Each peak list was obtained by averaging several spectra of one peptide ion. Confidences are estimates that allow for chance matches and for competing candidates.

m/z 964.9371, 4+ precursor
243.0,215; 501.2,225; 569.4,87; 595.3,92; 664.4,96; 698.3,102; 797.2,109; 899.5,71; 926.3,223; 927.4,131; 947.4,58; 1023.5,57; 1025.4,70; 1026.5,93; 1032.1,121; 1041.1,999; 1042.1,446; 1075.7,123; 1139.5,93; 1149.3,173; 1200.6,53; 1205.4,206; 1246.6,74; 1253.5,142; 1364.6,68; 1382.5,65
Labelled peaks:
ion	m/z
y5	595.3
y7	797.2
y8	926.3
y10	1139.5
y11	1253.5
y16^2+	899.5
y19^2+	1041.1
y21^2+	1149.3
y33^3+	1205.4
b2	243.0
b4	501.2
y12-NH3	1364.6
y19-H2O^2+	1032.1
y8 iso1	927.4
Candidate peptides:
* EIEEIGEN[Deamidated]KGPDFTSEPSVESSIQNNVEDSSSHHK (confidence 0.50)
* EIEEIGENKGPDFTSEPSVESSIQ[Deamidated]NNVEDSSSHHK (confidence 0.20)
* EIEEIGENKGPDFTSEPSVESSIQN[Deamidated]NVEDSSSHHK (confidence 0.10)
* something unlisted (confidence 0.20)
The doubt is over which residue is modified.

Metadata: Source species: Zea mays. The spectra were recorded with HCD fragmentation. Fragment tolerance: 0.5 m/z.